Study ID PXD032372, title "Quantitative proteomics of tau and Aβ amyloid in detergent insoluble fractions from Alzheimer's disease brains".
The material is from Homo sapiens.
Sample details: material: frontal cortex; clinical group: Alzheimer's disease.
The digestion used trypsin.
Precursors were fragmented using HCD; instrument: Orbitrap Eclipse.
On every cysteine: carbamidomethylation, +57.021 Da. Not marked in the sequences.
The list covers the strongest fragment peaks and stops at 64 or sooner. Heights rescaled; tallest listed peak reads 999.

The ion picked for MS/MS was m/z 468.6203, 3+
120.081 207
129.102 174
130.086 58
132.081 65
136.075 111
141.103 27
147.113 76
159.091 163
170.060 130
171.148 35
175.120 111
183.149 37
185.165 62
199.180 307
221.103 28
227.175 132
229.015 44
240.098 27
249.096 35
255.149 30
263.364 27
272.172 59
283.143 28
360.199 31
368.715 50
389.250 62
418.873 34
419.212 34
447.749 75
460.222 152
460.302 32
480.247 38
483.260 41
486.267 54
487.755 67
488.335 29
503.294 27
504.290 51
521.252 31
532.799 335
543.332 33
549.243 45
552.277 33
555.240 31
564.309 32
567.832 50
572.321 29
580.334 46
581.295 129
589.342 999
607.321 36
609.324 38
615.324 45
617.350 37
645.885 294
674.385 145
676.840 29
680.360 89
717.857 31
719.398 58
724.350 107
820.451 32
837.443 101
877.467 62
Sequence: ILLGLGTPRPNPR, near certain, 99%
Formula: C63H110N20O16
Monoisotopic mass: 1402.8409 Da
Precursor error: -1.3 ppm
Explained intensity: 48%
Bond coverage: 9 of 12
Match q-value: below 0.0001
Measured neutral mass: 1402.839 Da
Stretches of unproven order: G6-T7, P8-R9, P10-N11
Interpreted peaks:
- 175.120: y1
- 199.180: a2
- 227.175: b2
- 255.149: y2-17
- 272.172: y2
- 360.199: y6-17(2+)
- 368.715: y6(2+)
- 447.749: y8(2+)
- 483.260: y4
- 504.290: y9(2+)
- 532.799: y10(2+)
- 580.334: y11-18(2+)
- 589.342: y11(2+)
- 645.885: y12(2+)
- 719.398: y6-17
- 820.451: y7-17
- 877.467: y8-17